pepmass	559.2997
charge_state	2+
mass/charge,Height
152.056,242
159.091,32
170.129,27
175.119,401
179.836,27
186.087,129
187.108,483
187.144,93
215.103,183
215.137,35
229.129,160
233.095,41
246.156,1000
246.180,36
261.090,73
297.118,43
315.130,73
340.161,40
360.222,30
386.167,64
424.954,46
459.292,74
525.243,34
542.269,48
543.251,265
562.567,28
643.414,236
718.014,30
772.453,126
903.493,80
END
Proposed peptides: {"DVMEAIVNVK": "secure"}
Modifications: none; Precursor mass error: -0.0 ppm; Matched intensity: 30%; Cleavages seen: 6 of 9; Species: Caenorhabditis elegans; Observed mass: 1116.585 Da
Marked peaks:
- y2, 246.180
- y3, 360.222
- y4, 459.292
- y6, 643.414
- y7, 772.453
- y8, 903.493
- b2, 215.103
- a2, 187.108

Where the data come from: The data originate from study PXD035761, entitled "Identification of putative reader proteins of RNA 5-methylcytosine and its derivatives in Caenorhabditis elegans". Derived from Caenorhabditis elegans. Recorded for this sample: material: whole worm lysate, RNA bait pulldown; time: gravid adult; medium: NGM plates with E. coli HB101. enzyme=trypsin. Instrument used: Q Exactive. Fragment peaks have been charge-reduced to 1+ wherever their charge could be determined.